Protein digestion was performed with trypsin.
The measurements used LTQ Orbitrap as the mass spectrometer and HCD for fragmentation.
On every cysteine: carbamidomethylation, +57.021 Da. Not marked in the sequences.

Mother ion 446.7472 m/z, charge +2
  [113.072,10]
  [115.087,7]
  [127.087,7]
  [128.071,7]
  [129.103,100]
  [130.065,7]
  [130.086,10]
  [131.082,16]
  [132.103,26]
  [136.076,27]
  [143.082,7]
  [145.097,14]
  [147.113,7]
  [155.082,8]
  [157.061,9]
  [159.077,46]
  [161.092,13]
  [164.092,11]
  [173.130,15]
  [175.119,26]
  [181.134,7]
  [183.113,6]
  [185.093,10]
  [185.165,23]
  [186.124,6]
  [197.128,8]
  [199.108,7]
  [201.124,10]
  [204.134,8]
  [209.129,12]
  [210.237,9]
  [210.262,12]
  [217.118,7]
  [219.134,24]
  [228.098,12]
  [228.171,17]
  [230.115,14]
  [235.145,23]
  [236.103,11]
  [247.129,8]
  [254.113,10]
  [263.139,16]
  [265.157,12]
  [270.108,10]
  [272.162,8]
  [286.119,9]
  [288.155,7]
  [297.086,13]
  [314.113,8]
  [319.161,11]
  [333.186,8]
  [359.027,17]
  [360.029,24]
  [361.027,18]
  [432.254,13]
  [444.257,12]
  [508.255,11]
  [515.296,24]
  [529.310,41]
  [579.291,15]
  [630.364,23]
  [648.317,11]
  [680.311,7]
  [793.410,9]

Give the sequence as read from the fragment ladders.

The precursor ion at m/z 446.7472 carries charge 2+, so its neutral mass is 891.480 Da.

y series read C-terminus first; origin at water plus a proton (19.018):
y1 175.119: +156.101 = R
y3 333.186: +158.067 = maybe A + S, or G + T; order not shown
y4 432.254: +99.068 = V
y5 529.310: +97.056 = P
y6 630.364: +101.054 = T
y7 793.410: +163.046 = Y
MH+ exceeds the last y ion by 99.08, corresponding to V

What the steps support is VYTPV<158.067>R; they leave the rest open.

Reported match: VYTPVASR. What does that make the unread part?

AS weighs 158.069, for the gap of 158.067.
Whole peptide: calculated 891.481 Da, measured 891.480.

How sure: very high
Annotated peaks: 529.310 y5, 136.076 immonium Y, 175.119 y1, 630.364 y6, 235.145 a2, 263.139 b2, 432.254 y4, 265.157 y5++, 793.410 y7, 333.186 y3